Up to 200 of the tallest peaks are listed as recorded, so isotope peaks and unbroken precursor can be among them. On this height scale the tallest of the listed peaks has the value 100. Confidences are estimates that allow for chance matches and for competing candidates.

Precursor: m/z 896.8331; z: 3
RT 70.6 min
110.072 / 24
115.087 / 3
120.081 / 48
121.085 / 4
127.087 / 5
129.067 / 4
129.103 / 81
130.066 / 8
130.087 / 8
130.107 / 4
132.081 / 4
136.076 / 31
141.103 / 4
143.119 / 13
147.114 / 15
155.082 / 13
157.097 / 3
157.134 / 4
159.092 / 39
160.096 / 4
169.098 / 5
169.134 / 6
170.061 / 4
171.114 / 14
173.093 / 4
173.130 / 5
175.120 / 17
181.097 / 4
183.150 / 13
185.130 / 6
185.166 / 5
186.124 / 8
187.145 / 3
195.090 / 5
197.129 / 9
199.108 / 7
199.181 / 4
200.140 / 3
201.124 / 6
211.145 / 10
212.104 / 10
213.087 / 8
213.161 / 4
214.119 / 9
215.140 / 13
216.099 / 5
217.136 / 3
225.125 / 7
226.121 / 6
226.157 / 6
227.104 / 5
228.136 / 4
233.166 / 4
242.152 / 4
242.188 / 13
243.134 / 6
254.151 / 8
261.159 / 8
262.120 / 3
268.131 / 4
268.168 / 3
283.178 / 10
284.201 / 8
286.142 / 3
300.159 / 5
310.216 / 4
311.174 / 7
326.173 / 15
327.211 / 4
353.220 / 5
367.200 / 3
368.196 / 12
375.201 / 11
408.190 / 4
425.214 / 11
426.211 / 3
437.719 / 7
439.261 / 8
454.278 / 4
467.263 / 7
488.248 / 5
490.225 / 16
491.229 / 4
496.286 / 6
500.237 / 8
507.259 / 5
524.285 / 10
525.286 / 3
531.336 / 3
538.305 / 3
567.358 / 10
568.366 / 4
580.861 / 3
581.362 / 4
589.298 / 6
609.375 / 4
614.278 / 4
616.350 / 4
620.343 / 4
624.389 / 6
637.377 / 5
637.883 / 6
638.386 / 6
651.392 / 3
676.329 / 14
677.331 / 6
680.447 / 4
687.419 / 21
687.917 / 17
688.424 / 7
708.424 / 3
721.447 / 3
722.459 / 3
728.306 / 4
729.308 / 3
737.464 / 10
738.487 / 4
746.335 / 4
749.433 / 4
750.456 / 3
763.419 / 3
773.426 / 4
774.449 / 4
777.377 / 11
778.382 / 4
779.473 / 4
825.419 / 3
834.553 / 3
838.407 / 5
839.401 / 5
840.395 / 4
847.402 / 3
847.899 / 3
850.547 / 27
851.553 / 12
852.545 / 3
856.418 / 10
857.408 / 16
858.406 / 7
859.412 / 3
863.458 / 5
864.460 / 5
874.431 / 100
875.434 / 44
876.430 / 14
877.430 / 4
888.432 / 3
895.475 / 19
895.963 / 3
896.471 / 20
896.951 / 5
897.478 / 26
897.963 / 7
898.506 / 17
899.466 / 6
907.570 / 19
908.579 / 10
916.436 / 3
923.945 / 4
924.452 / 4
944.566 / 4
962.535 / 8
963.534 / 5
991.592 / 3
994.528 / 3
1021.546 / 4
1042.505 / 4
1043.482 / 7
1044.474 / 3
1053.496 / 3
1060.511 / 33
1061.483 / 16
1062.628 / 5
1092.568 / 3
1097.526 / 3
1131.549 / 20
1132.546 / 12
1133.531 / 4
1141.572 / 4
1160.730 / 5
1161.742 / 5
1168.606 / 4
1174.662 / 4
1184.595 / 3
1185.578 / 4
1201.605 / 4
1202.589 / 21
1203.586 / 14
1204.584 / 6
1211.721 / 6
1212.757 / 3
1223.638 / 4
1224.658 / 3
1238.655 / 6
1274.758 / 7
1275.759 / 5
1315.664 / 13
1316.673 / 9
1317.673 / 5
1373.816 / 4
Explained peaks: y1 +K at 147.114 | y2 +N at 261.159 | y3 +N at 375.201 | y4 +D at 490.225 | y5 +V at 589.298 | y6 +S at 676.329 | y7 +T at 777.377 | y8 +P at 874.431 | y8++ at 437.719 | y9 +W at 1060.511 | y10 +A at 1131.549 | y11 +A at 1202.589 | y12 +L at 1315.664 | b2 +GI at 171.114 | b3 +L at 284.201 | b7 at 737.464 | b8 +I at 850.547 | b9 +G at 907.570 | b12++ +PGV at 580.861 | b13 +N at 1274.758 | b13++ at 637.883 | b14 +V at 1373.816 | b14++ at 687.419 | b16++ +LA at 779.473 | y1-H2O at 129.103 | y1-NH3 at 130.087 | y8-H2O at 856.418 | y8-NH3 at 857.408 | y9-H2O at 1042.505 | y9-NH3 at 1043.482 | y11-H2O at 1184.595 | y11-NH3 at 1185.578 | a2 at 143.119 | int GP-CO at 127.087 | int GP at 155.082 | int GV at 157.097 | int LA-CO at 157.134 | int PT-H2O at 181.097 | int LA at 185.130 | int VL-CO at 185.166 | int VN-CO at 186.124 | int PT at 199.108 | int GPG at 212.104 | int PD at 213.087 | int VL at 213.161 | int VN at 214.119 | int KP at 226.157 | int LK at 242.188 | int PGV at 254.151 | int PTS-H2O at 268.131 | int IGP at 268.168 | int PTS at 286.142 | int GPGV at 311.174 | int PDI at 326.173 | int PGVN at 368.196 | int PDII at 439.261 | int PGVNV at 467.263 | int PTSVD at 500.237 | int PTSVDN at 614.278 | immonium W at 159.092 | y1-H2O M+1 at 130.107 | immonium W M+1 at 160.096 | y4 M+1 at 491.229 | b12++ M+1 at 581.362 | b13++ M+1 at 638.386 | y6 M+1 at 677.331 | b14++ M+1 at 687.917 | b14++ M+2 at 688.424 | y7 M+1 at 778.382 | b8 M+1 at 851.553 | y8-NH3 M+1 at 858.406 | y8-NH3 M+2 at 859.412 | y8 M+1 at 875.434 | y8 M+2 at 876.430 | y8 M+3 at 877.430 | b9 M+1 at 908.579 | y10 M+1 at 1132.546 | y11 M+1 at 1203.586 | y11 M+2 at 1204.584 | b13 M+1 at 1275.759 | y12 M+1 at 1316.673 | y12 M+2 at 1317.673
Possible sequences:
- GILKPDIIGPGVNVLAAWPTSVDNNK (very strong, 99%)
Elemental formula: C122H198N32O36
Bonds covered: 19 of 25
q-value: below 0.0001
Precursor neutral mass: 2687.477 Da
Residues the ladder does not order: G1-I2, K4-I7, P10-V12

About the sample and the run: Digestion was done with trypsin. Tandem mass spectra were obtained by HCD.